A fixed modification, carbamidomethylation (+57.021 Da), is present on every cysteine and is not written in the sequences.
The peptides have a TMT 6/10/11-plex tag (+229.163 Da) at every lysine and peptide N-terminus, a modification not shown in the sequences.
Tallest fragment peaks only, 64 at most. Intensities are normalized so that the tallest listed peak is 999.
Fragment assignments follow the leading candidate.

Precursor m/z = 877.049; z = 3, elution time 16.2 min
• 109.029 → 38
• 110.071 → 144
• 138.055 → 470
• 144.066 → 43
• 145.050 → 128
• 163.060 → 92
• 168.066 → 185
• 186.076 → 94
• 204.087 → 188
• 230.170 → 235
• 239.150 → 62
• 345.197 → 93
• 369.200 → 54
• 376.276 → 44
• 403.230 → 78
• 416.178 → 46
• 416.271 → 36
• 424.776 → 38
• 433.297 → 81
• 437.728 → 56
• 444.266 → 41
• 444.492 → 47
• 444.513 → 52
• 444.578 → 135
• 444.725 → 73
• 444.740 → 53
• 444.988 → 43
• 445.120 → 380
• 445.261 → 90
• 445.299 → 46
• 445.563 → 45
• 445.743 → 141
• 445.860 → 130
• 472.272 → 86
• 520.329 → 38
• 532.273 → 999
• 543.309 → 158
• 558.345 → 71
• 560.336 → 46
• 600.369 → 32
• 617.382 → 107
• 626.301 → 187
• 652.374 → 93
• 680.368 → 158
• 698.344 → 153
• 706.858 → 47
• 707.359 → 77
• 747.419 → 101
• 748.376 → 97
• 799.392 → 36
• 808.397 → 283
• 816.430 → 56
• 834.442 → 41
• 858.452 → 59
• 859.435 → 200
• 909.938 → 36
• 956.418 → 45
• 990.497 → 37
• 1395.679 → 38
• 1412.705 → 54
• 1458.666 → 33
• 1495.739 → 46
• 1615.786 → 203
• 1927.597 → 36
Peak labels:
| m/z | ion |
|---|---|
| 138.055 | HexNAc fragment |
| 808.397 | Y1^2 |
| 230.170 | intact tag |
| 1615.786 | Y1 |
| 204.087 | HexNAc |
| 626.301 | y5 |
| 168.066 | HexNAc-2H2O |
| 110.071 | imm. H |
| 186.076 | HexNAc-H2O |
| 707.359 | Y0^2 M+1 |
| 1412.705 | Y0 |
| 369.200 | y3 |
| 706.858 | Y0^2 |
| 956.418 | y8 |
| 144.066 | HexNAc fragment |
| 909.938 | Y2^2 |
Top candidate: N(+1216.42)LSQDQEHGR - 0.90
PTMs: an N-glycan of composition HexNAc2Hex5 on N1 | Chemical formula: C100[13C]4H170N21[15N]O56 | Matched intensity: 33% | Protein match: Semenogelin-2 (SEMG2, Q02383) | Species: Homo sapiens | Order not shown by the fragments: N1-L2, S3-D5, Q6-E7, H8-R10

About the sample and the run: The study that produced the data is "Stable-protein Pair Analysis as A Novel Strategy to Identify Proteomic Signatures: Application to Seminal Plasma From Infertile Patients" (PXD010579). The material is from Homo sapiens. Sample conditions: material: seminal plasma. The proteins had been digested by trypsin. Spectra were acquired by HCD fragmentation; the instrument was LTQ Orbitrap Velos.